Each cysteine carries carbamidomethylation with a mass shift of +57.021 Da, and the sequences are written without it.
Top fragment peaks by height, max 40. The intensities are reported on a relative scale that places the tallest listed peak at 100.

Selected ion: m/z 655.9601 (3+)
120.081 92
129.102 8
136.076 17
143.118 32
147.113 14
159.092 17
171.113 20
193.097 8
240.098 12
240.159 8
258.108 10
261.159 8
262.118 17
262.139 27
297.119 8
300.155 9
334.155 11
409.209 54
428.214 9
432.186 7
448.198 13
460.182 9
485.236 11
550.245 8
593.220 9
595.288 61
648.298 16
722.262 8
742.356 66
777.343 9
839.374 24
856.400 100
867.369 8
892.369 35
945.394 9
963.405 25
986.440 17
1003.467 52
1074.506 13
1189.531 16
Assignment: AVEQGYEDAFNFWFDK
Match probability: 99%
Modified residues: none
Theoretical neutral mass: 1964.8581 Da
Intensity explained: 91%
Bonds covered: 14 of 15
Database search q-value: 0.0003
Protein: Condensin complex subunit 3 (YCG1, Q06680)
Species: Saccharomyces cerevisiae
Order not fixed by the main ion series: A1-V2
Peak labels:
120.081 92 imm(F)
129.102 8 y1-H2O
136.076 17 imm(Y)
143.118 32 a2
147.113 14 y1
159.092 17 imm(W)
171.113 20 b2
193.097 8 none
240.098 12 internal EQ-H2O
240.159 8 none
258.108 10 internal EQ
261.159 8 none
262.118 17 internal FN
262.139 27 y2
297.119 8 none
300.155 9 b3
334.155 11 internal FW
409.209 54 y3
428.214 9 b4
432.186 7 none
448.198 13 internal NFW
460.182 9 none
485.236 11 b5
550.245 8 none
593.220 9 none
595.288 61 y4
648.298 16 b6
722.262 8 none
742.356 66 y5
777.343 9 b7
839.374 24 y6-NH3
856.400 100 y6
867.369 8 none
892.369 35 b8
945.394 9 b9-H2O
963.405 25 b9
986.440 17 y7-NH3
1003.467 52 y7
1074.506 13 y8
1189.531 16 y9

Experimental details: The origin of the sample is Saccharomyces cerevisiae. The sample: material: recombinant full-length Sgo1 with condensin holo-complex; treatment: BS3 crosslinking; extract: gel band, GluC then trypsin digest. The protease here was trypsin. Spectra were acquired on Orbitrap Fusion Lumos.